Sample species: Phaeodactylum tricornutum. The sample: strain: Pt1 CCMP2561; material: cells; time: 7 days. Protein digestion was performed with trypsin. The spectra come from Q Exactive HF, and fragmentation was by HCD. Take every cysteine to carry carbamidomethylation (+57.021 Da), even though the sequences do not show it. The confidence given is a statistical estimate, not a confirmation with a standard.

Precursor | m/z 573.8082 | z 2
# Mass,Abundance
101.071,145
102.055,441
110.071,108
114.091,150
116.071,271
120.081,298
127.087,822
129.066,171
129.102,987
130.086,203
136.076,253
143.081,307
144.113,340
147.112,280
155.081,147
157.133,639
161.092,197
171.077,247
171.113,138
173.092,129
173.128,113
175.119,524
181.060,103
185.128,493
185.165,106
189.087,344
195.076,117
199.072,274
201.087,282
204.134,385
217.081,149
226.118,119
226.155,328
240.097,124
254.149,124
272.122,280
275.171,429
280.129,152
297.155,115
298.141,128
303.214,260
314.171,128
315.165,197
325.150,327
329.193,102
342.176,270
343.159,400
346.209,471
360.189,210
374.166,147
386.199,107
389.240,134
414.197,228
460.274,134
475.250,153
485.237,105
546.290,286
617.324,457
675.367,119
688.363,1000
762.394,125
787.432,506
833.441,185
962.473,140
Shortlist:
* LAEASSQAIEK 0.90
Calculated monoisotopic mass: 1145.5928 Da
Precursor mass error: +7.9 ppm
Matched intensity: 24%
Backbone bonds with an ion: 7 of 10
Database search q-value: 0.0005
From protein: Uncharacterized protein (PHATRDRAFT_47134, B7G2L2)
Organism: Phaeodactylum tricornutum
Residues whose order the peaks leave open: L1-A2, S6-Q7, I9-E10
Fragment ions:
* 129.10 = y1-H2O+
* 157.13 = a2+
* 185.13 = b2+
* 102.06 = immonium E
* 147.11 = y1+
* 130.09 = y1-NH3+
* 833.44 = y8+
* 101.07 = immonium Q
* 962.47 = y9+
* 460.27 = y4+
* 389.24 = y3+
* 314.17 = b3+
* 762.39 = y7+
* 675.37 = y6+